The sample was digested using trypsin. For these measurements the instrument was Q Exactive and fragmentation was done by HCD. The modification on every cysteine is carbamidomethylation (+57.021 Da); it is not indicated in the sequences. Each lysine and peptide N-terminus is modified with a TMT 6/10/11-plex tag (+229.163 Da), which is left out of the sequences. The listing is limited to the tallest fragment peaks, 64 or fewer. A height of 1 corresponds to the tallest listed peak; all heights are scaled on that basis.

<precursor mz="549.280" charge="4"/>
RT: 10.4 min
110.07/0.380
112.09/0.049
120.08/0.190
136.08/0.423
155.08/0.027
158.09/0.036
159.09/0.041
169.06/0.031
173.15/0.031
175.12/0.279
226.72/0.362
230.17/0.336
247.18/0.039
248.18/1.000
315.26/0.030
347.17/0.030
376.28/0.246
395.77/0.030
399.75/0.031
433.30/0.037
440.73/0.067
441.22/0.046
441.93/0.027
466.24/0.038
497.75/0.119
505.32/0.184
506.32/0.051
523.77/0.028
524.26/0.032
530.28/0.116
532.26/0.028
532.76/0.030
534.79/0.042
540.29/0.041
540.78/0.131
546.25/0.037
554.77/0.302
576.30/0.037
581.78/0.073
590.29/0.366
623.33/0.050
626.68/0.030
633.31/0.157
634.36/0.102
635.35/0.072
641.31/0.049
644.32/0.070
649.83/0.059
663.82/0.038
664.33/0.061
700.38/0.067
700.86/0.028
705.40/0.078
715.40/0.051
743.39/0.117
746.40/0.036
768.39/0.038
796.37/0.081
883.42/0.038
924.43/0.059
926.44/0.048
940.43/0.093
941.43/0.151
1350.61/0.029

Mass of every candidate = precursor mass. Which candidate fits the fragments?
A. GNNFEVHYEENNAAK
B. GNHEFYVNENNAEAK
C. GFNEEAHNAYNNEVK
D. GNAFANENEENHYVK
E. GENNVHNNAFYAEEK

Choice E (GENNVHNNAFYAEEK). Ion matches (b and y): 1 for A, 1 for B, 1 for C, 1 for D and 12 for E.

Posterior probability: 0.90
Ion assignments: 110.07 -> immonium H | 120.08 -> immonium F | 136.08 -> immonium Y | 230.17 -> tag ion | 376.28 -> y1 | 440.73 -> b6++ | 441.22 -> b6++ isotope | 497.75 -> b7++ | 505.32 -> y2 | 506.32 -> y2 isotope | 530.28 -> b3 | 534.79 -> y7-H2O++ | 546.25 -> b8-NH3++ | 554.77 -> b8++ | 581.78 -> b9-NH3++ | 590.29 -> b9++ | 634.36 -> y3 | 635.35 -> y3 isotope | 644.32 -> b4 | 663.82 -> b10++ | 664.33 -> b10++ isotope | 705.40 -> y4 | 715.40 -> a5 | 743.39 -> b5